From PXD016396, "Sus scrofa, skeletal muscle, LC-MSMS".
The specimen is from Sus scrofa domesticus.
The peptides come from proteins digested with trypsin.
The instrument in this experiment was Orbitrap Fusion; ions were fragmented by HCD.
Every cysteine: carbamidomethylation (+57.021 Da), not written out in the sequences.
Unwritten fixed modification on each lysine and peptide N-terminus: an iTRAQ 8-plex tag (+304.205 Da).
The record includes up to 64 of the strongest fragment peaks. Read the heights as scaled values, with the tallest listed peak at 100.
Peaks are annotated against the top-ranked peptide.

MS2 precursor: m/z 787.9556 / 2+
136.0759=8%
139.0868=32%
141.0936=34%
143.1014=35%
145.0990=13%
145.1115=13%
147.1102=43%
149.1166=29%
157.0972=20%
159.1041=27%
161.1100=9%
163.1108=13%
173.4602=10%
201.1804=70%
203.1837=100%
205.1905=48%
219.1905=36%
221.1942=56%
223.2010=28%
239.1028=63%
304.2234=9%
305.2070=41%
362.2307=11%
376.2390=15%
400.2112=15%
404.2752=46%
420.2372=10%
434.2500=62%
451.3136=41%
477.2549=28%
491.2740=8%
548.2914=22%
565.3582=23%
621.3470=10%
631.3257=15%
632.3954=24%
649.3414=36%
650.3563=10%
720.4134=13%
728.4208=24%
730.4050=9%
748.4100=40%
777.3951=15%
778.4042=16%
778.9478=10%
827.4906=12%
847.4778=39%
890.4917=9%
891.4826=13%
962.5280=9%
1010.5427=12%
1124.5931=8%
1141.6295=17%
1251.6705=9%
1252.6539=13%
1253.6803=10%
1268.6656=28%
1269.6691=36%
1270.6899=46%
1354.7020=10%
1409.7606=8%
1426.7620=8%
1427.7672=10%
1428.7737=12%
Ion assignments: {"Imm-Y": 136.0759, "b1": 434.2500, "y1": 451.3136, "b2": 491.2740, "b3": 548.2914, "y3": 565.3582, "a4": 621.3470, "b4-18": 631.3257, "b4": 649.3414, "a5": 720.4134, "y4": 728.4208, "b5-18": 730.4050, "b5": 748.4100, "parent-18^2": 778.9478, "y5": 827.4906, "b6": 847.4778, "b7": 1010.5427, "b9": 1124.5931, "y9": 1141.6295}
Interpretation: EGGTVVYGGK, 99%
Modified residues: only the fixed ones | Calculated monoisotopic mass: 1573.8925 Da | Precursor mass error: +2.6 ppm | Explained intensity: 26% | Backbone bonds with an ion: 8 of 9 | Observed mass: 1573.897 Da